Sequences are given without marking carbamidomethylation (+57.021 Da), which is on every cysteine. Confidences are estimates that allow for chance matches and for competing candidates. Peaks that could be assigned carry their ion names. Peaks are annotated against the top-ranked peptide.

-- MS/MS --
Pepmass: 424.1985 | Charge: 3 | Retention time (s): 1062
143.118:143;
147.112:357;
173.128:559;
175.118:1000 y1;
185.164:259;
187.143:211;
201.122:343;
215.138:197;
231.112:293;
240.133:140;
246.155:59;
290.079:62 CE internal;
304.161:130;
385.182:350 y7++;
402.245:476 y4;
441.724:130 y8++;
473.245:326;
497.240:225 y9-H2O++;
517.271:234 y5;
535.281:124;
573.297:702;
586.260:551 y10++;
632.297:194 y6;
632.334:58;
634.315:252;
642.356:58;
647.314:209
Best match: VCEIHDN(deam)GIGR
Match probability: 99%
Molecular formula: C51H83N17O19S; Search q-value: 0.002

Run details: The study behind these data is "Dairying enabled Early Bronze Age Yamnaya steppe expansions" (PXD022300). Ancient dental calculus from individuals of the western Eurasian steppe, from the Eneolithic to the Late Bronze Age, was analysed by shotgun palaeoproteomics. The aim was to detect dietary milk proteins and their animal source, and to test whether dairying began at the start of the Early Bronze Age. Each run is one individual's calculus extract. Sample conditions: organism: Homo sapiens; material: dental calculus (ancient). Proteins were cut into peptides with trypsin. Instrument used: Q Exactive HF.